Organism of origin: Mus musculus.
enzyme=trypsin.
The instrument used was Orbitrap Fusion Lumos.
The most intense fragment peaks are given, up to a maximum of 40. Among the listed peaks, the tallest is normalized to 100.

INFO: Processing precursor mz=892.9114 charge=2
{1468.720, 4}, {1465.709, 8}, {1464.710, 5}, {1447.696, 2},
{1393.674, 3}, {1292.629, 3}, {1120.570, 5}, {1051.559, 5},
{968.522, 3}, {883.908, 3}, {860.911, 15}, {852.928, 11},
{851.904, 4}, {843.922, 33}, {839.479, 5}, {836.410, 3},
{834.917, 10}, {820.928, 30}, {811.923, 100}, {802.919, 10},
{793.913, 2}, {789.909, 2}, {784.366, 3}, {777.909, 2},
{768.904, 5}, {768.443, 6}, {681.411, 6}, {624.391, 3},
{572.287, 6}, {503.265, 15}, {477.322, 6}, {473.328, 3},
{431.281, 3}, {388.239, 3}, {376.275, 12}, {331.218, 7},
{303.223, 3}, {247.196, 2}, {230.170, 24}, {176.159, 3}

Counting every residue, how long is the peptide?
12 residues in total.

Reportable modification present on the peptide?
Yes. To report: a TMT 6/10/11-plex tag on the N-terminus, phosphorylation on S4, oxidation on M5 and a TMT 6/10/11-plex tag on K12.

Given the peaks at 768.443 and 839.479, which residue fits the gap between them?
Spacing 71.036 -> alanine (A), residue mass 71.037.

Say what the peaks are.
843.922 -> prec-H3PO4^2, 230.170 -> tag ion, 860.911 -> prec-CH4SO^2, 503.265 -> b3, 376.275 -> y1, 331.218 -> b1, 572.287 -> b4-H3PO4, 681.411 -> y4, 477.322 -> y2, 768.443 -> y5, 839.479 -> y6, 1051.559 -> y8-CH4SO, 624.391 -> y3, 968.522 -> y7, 883.908 -> prec-H2O^2, 303.223 -> a1, 388.239 -> b2

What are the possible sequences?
{"(+229.16)-TGDS(+79.97)M(+15.99)EASGFTK(+229.16)": "99%"}

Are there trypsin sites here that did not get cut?
Zero.

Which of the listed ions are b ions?
b1, b2 and b3.